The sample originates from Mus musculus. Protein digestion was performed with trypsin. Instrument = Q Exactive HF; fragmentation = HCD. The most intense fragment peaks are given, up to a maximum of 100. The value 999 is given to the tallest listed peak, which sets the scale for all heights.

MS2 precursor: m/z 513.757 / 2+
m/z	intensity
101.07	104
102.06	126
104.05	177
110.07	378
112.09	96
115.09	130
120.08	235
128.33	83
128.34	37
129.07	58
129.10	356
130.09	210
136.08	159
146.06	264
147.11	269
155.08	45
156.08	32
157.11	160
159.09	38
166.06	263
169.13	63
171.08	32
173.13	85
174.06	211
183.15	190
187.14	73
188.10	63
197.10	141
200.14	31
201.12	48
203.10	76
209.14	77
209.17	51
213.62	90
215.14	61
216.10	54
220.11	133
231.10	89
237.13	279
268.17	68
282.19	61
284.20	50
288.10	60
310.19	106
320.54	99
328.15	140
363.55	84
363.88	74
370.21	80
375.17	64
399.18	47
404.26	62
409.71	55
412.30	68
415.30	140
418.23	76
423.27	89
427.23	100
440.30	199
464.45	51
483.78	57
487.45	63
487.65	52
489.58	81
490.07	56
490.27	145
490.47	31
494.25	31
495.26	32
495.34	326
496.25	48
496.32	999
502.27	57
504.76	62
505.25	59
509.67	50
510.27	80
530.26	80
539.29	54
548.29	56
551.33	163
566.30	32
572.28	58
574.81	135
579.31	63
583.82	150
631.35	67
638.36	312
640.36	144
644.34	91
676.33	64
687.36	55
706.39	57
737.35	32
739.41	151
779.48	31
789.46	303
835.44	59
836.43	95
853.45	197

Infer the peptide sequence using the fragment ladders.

The precursor ion (m/z 513.757, charge 2+) has a neutral mass of 1025.499 Da.

With water plus a proton (19.018) as the starting point, the y ladder from the C-terminus reads:
y1 147.11: +128.09 = K
y3 404.26: +257.15 = a gap that could be E + K, or R + T
y4 551.33: +147.07 = F
y5 638.36: +87.03 = S
y6 739.41: +101.05 = T
y7 853.45: +114.04 = N
Intact peptide (MH+) less the final y ion: 173.06 = M with the terminal +42.01

b series | from N-terminus | start H+ (1.007):
b1 174.06: +173.05 = M with the terminal +42.01
b2 288.10: +114.04 = N

Together the steps give (+42.01)-MNTSF(257.15 Da)K, with each open stretch written as its mass.

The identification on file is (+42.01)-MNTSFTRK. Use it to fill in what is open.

257.15: TR, 257.149 by calculation
Whole peptide: calculated 1025.496 Da, measured 1025.499.

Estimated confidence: secure, 99%
Interpreted peaks: 104.05 -> M immonium, 112.09 -> R-NH3 immonium, 120.08 -> F immonium, 129.10 -> y1-H2O+, 130.09 -> y1-NH3+, 146.06 -> a1+, 147.11 -> y1+, 174.06 -> b1+, 288.10 -> b2+, 370.21 -> y6++, 404.26 -> y3+, 418.23 -> y7-H2O++, 427.23 -> y7++, 551.33 -> y4+, 638.36 -> y5+, 739.41 -> y6+, 835.44 -> y7-H2O+, 836.43 -> y7-NH3+, 853.45 -> y7+